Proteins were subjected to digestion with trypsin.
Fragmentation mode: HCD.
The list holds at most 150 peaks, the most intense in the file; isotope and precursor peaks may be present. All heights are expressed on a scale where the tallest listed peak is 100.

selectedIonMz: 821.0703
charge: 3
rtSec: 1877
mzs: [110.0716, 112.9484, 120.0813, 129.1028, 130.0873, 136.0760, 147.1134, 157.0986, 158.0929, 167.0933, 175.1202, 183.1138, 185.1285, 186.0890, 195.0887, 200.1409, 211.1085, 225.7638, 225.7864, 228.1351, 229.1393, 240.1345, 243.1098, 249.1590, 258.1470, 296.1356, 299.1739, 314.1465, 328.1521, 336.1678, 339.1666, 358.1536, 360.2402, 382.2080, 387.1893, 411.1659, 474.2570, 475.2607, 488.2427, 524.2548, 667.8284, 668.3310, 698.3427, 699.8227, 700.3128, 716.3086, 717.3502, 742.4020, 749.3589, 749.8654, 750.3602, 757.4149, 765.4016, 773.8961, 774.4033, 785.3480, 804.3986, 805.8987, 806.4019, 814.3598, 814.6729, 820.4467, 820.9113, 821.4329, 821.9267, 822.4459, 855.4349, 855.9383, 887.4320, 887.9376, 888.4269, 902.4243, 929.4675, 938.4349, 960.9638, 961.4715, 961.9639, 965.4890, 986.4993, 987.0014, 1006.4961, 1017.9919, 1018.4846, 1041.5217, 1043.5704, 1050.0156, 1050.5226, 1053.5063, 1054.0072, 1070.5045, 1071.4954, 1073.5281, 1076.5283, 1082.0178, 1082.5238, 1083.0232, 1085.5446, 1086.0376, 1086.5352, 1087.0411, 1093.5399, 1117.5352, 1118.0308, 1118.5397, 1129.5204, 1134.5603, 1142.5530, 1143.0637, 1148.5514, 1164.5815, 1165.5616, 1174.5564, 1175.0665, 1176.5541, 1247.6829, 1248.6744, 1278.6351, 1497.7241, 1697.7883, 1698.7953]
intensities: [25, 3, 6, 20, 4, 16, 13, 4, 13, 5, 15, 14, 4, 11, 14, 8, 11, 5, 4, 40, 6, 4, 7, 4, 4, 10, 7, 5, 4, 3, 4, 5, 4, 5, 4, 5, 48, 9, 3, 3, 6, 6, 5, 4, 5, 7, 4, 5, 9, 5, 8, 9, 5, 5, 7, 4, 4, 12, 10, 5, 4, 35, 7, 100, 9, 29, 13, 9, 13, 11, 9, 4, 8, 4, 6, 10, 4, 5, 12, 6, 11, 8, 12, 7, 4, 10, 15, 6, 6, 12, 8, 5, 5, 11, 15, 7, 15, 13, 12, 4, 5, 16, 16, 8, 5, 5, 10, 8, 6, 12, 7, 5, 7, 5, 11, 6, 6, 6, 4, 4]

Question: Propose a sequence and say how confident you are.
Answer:
1. INAGANFYIVGRDPAGM(+15.99)SHPTEK (prob. 0.99)

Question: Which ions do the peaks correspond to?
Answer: y4 = 474.26, b2 = 228.14, imm. H = 110.07, y1-H2O = 129.10, y21++ = 1117.54, imm. Y = 136.08, y21++ isotope = 1118.03, y20++ isotope = 1082.52, y20-CH4SO++ isotope = 1050.52, y16++ = 887.43, y16-CH4SO++ = 855.43, y1 = 147.11, int. NA-CO = 158.09, y15++ = 805.90, y10 = 1070.50, y18++ isotope = 1018.48, b2-NH3 = 211.11, y10-CH4SO = 1006.50, y16++ isotope = 887.94, y20++ = 1082.02, int. NA = 186.09, y22-CH4SO++ = 1142.55, y17++ isotope = 961.47, y15++ isotope = 806.40, y20-CH4SO++ = 1050.02, y4 isotope = 475.26, y14++ = 749.36, y16-CH4SO++ isotope = 855.94, a2 = 200.14, y21++ 2nd isotope = 1118.54, y14++ 2nd isotope = 750.36, y18++ = 1017.99, y22-CH4SO++ isotope = 1143.06, y22++ isotope = 1175.07, int. NAG = 243.11, b3 = 299.17, y20++ 2nd isotope = 1083.02, y22-H2O++ = 1165.56, imm. F = 120.08, y19++ isotope = 1054.01, y13-CH4SO++ isotope = 668.33, y14 = 1497.72, y19++ = 1053.51, y17++ = 960.96, y13-CH4SO++ = 667.83, b2 isotope = 229.14, b21++ = 1093.54, int. NAGA = 314.15, y22++ = 1174.56, y6 = 698.34, y14++ isotope = 749.87, y13++ = 699.82, y1-NH3 = 130.09, y2-H2O = 258.15, int. VG = 157.10, b4-NH3 = 339.17, int. PTE = 328.15, b6-NH3 = 524.25, int. HPT = 336.17

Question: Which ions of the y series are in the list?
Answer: y1, y4, y6, y10, y13, y14, y15, y16, y17, y18, y19, y20, y21 and y22.

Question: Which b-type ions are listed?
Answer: b2, b3 and b21.

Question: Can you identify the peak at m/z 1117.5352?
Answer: m/z 1117.5352 is y21++: the last 21 residues (AGANFYIVGRDPAGMSHPTEK), charge 2+.

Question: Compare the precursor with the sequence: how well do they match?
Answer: The calculated m/z equals 821.0691; accordingly, the error equals +1.4 ppm.